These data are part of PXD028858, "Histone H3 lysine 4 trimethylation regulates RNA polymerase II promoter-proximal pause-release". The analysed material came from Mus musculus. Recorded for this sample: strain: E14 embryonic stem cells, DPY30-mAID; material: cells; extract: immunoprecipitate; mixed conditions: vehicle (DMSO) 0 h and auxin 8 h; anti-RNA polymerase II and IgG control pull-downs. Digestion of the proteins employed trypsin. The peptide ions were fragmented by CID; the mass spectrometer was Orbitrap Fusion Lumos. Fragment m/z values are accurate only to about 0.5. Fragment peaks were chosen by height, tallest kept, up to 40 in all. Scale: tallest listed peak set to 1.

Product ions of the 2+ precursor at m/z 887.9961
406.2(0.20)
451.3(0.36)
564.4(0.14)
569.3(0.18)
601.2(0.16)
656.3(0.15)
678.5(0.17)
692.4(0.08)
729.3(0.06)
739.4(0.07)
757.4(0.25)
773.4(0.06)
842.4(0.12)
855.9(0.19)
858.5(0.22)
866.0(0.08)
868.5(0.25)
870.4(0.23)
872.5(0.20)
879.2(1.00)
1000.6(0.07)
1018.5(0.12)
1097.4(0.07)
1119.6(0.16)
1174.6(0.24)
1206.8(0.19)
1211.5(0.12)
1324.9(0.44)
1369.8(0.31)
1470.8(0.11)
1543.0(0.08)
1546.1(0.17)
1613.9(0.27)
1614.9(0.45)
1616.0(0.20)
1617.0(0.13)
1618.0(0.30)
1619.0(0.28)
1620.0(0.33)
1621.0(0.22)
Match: (+304.21)-TYSTEPNNLK(+304.21)
Match confidence: secure
Mods: a TMTpro tag on the N-terminus and a TMTpro tag on K10; Explained intensity: 56%; Cleavages seen: 7 of 9; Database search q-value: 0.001; Protein: Large ribosomal subunit protein eL28 (Rpl28, P41105); Location: 24-33; Taxon: Mus musculus; Neutral mass: 1773.978 Da
Peaks accounted for:
parent-H2O++	879.2
b9	1324.9
y1	451.3
y9	1369.8
b5-H2O	868.5
b4	757.4
a5	858.5
b1	406.2
y5-NH3	872.5
y8	1206.8
b2	569.3
y3	678.5
y7	1119.6
b3	656.3
y2	564.4
b8	1211.5
y6	1018.5
b7	1097.4
b4-H2O	739.4
y6-H2O	1000.6
a4	729.3